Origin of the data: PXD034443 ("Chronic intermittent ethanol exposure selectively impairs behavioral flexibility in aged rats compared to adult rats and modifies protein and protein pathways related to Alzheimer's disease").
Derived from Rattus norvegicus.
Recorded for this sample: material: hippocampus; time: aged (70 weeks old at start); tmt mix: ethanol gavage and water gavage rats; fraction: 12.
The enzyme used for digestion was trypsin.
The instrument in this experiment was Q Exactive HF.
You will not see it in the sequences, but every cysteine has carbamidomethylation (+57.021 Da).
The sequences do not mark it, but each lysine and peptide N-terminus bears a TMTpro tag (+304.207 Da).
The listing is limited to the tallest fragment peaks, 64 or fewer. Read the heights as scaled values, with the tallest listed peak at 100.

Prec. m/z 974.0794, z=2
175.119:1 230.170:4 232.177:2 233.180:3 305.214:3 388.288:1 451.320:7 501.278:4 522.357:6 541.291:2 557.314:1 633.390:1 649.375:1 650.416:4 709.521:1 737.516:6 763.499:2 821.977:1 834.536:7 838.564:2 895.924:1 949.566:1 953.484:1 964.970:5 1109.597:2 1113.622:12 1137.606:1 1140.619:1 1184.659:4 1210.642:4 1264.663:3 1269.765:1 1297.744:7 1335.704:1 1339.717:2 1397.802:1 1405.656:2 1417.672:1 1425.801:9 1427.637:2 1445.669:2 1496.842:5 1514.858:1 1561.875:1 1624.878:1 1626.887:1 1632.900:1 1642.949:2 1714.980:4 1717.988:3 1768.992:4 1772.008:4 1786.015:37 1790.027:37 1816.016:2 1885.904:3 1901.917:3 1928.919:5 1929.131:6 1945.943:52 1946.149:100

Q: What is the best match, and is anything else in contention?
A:
- KTCDALQAK	0.99

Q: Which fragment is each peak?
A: 305.214 = whole tag, 451.320 = y1, 522.357 = y2, 557.314 = b4++, 633.390 = y3-NH3, 649.375 = b6++, 650.416 = y3, 709.521 = a1, 737.516 = b1, 763.499 = y4, 834.536 = y5, 838.564 = b2, 949.566 = y6, 1109.597 = y7, 1113.622 = b4, 1184.659 = b5, 1210.642 = y8, 1297.744 = b6, 1397.802 = a7, 1425.801 = b7, 1496.842 = b8

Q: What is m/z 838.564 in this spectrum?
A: The signal at m/z 838.564 is annotated b2: the first 2 residues (KT), charge 1+.

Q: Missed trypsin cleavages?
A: Number missed: 1, directly after K1.